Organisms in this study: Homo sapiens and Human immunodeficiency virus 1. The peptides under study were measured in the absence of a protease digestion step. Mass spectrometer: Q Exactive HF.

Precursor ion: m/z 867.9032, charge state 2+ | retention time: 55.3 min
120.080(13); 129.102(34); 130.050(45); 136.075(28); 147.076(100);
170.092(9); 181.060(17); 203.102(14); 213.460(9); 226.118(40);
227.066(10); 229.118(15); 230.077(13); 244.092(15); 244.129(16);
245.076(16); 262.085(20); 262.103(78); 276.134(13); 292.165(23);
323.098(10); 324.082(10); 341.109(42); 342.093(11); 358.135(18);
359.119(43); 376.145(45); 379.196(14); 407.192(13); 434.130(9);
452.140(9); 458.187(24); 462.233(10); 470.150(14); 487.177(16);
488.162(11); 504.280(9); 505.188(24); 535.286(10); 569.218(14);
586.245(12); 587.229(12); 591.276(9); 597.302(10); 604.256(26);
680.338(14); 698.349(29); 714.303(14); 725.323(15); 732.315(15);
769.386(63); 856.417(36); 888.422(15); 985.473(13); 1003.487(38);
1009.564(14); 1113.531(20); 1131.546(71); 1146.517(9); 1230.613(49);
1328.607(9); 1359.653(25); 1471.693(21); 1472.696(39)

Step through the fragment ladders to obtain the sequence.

Converting the precursor at m/z 867.9032 (2+) to neutral mass gives 1733.792 Da.

For the y series, read from the C-terminus and start from water plus a proton (19.018):
y1 147.076: +128.058 = Q
y2 262.103: +115.027 = D
y3 376.145: +114.042 = N
y4 505.188: +129.043 = E
y5 604.256: +99.068 = V
y6 732.315: +128.059 = Q
y 1328.607: +596.292 = a gap, not read here
MH+ exceeds the last y ion by 406.19, corresponding to a gap, not read here

b series from the N-terminal end, starting value H+ (1.007):
b 244.129: +243.122 = tentatively D + K, or R + S, order unknown
b 407.192: +163.063 = Y
b 535.286: +128.094 = K
b 698.349: +163.063 = Y
b 769.386: +71.037 = A
b 856.417: +87.031 = S
b 1003.487: +147.070 = F
b 1131.546: +128.059 = Q
b 1230.613: +99.067 = V
b 1359.653: +129.040 = E
From the end of the b ladder to the whole peptide (MH+, less water): 357.14 = a gap, not read here

That gives (243.122 Da)YKYASFQVENDQ; these steps do not settle the rest.

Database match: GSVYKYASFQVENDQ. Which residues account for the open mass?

GSV accounts for the 243.122 gap (calc. 243.122).
The whole peptide comes to 1733.790 Da, against 1733.792 measured.

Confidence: 99%
Fragment matches:
m/z 147.076: y(1)
m/z 262.103: y(2)
m/z 1131.546: b(10)
m/z 769.386: b(7)
m/z 1230.613: b(11)
m/z 376.145: y(3)
m/z 130.050: y(1)-NH3
m/z 359.119: y(3)-NH3
m/z 226.118: b(3)-H2O
m/z 1003.487: b(9)
m/z 856.417: b(8)
m/z 698.349: b(6)
m/z 136.075: Imm-Y
m/z 604.256: y(5)
m/z 1359.653: b(12)
m/z 505.188: y(4)
m/z 458.187: int. VEND
m/z 292.165: int. YK
m/z 1113.531: b(10)-H2O
m/z 358.135: y(3)-H2O
m/z 244.129: b(3)
m/z 245.076: y(2)-NH3
m/z 487.177: y(4)-H2O
m/z 229.118: int. VE
m/z 244.092: y(2)-H2O
m/z 732.315: y(6)
m/z 714.303: y(6)-H2O
m/z 379.196: a(4)
m/z 407.192: b(4)
m/z 985.473: b(9)-H2O
m/z 276.134: int. FQ
m/z 230.077: int. ND
m/z 120.080: Imm-F
m/z 587.229: y(5)-NH3
m/z 586.245: y(5)-H2O
m/z 488.162: y(4)-NH3
m/z 462.233: int. SFQV
m/z 535.286: b(5)
m/z 1328.607: y(11)